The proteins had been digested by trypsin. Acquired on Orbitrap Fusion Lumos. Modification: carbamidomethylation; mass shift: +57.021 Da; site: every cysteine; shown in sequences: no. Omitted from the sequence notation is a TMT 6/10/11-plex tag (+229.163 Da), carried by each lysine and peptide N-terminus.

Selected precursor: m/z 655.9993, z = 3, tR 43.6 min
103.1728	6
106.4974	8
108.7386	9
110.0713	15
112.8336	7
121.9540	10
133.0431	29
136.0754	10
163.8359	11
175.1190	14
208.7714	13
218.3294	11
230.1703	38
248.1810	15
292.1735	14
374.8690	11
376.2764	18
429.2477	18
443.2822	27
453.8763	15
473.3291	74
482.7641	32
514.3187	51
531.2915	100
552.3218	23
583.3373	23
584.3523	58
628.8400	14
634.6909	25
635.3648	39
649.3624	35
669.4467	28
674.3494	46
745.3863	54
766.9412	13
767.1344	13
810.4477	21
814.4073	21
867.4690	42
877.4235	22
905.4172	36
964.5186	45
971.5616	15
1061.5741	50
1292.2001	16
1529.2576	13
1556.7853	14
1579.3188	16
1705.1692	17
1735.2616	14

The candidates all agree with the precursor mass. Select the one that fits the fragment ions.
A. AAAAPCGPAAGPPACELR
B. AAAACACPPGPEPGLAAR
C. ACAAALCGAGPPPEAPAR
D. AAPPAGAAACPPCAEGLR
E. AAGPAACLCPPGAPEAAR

Option B: AAAACACPPGPEPGLAAR.

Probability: 99%
Marked peaks: [(531.2915, "y11^2+"), (584.3523, "y6"), (745.3863, "b6"), (514.3187, "b4"), (1061.5741, "y11"), (674.3494, "b5"), (964.5186, "y10"), (867.4690, "y9"), (230.1703, "tag ion"), (905.4172, "b7"), (482.7641, "y10^2+"), (133.0431, "C(cam) immonium"), (443.2822, "b3"), (877.4235, "a7"), (810.4477, "y8"), (175.1190, "y1")]